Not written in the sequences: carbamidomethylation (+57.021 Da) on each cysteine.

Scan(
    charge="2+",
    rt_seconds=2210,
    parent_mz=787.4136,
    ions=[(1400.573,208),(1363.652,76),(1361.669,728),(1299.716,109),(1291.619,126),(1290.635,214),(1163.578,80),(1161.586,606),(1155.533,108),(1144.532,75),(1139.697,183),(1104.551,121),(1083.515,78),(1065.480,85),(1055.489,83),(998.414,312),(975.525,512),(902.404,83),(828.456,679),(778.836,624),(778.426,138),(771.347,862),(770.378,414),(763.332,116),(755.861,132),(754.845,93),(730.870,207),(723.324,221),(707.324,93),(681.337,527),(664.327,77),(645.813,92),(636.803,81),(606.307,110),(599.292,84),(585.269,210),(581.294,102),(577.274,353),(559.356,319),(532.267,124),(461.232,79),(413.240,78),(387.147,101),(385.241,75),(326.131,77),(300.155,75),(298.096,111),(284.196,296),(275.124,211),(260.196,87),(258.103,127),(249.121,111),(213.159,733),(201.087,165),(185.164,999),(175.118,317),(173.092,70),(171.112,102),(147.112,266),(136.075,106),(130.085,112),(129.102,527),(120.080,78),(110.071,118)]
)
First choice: IVAEGEFGPDGNKIK (99%)
Calculated mass: 1572.8148 Da; Error: -1.3 ppm; Bond coverage: 10 of 14
Assignments: y1 at 147.112, y2 at 260.196, y5 at 559.356, y8 at 828.456, y9 at 975.525, y10 at 1104.551, y11 at 1161.586, y11^2+ at 581.294, y12 at 1290.635, y12^2+ at 645.813, y13 at 1361.669, y13^2+ at 681.337, y14^2+ at 730.870, b2 at 213.159, b3 at 284.196, b4 at 413.240, b6 at 599.292, y1-H2O at 129.102, y1-NH3 at 130.085, y12-H2O^2+ at 636.803, a2 at 185.164, a4 at 385.241, internal VA at 171.112, internal AE-CO at 173.092, internal AE at 201.087, internal VAE at 300.155, internal AEGE at 387.147, immonium F at 120.080
Looks chimeric with: EFESYRADCIER [z=2] - y1 at 175.118, y4 at 577.274, y6 at 763.332, b8 at 998.414, b11 at 1400.573

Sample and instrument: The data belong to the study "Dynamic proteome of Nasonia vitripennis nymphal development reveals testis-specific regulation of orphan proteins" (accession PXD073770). Species sampled: Nasonia vitripennis. Proteins were proteolysed with trypsin. The mass spectrometer was Q Exactive HF.